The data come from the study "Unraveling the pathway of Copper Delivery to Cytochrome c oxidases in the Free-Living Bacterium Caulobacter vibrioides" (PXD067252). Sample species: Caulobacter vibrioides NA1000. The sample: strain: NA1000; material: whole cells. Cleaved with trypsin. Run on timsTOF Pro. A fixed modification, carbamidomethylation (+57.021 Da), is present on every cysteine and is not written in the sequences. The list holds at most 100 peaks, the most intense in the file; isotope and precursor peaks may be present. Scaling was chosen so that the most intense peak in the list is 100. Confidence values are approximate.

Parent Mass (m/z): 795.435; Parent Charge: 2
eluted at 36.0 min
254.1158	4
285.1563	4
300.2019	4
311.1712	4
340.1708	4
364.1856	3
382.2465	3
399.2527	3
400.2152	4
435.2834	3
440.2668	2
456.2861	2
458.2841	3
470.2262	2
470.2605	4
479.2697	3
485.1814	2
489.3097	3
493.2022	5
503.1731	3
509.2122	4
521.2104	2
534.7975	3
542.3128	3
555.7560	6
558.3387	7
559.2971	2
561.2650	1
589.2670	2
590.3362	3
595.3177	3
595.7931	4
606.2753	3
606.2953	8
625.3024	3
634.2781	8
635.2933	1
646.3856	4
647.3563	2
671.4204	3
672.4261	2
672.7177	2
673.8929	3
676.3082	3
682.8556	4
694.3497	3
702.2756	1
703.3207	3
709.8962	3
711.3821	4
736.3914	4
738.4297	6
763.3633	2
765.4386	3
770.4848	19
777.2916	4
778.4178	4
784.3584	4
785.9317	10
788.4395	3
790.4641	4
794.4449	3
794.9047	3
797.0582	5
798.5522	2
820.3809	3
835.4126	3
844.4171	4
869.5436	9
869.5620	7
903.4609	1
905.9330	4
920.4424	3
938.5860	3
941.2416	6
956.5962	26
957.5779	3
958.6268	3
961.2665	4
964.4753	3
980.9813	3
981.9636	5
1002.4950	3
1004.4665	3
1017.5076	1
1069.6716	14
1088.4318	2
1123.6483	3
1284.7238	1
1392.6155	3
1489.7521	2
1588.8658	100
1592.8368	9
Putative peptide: GGEGGYLSVVLTPGKR
Posterior probability: 0.90
Lower-ranked matches: -
Mods: none | Theoretical neutral mass: 1588.8573 Da | Taxon: Caulobacter vibrioides | Precursor neutral mass: 1588.855 Da | Order not fixed by the main ion series: G1-E3, G4-Y6, T12-R16
Fragment annotation: YLS internal (364.1856) | y8²⁺ (435.2834) | y4-NH3 (440.2668) | y5 (558.3387) | b7 (634.2781) | y6 (671.4204) | y6 13C (672.4261) | y13²⁺ (673.8929) | y7 (770.4848) | b9 (820.3809) | y8 (869.5620) | y9-H2O (938.5860) | y9 (956.5962) | y10 (1069.6716)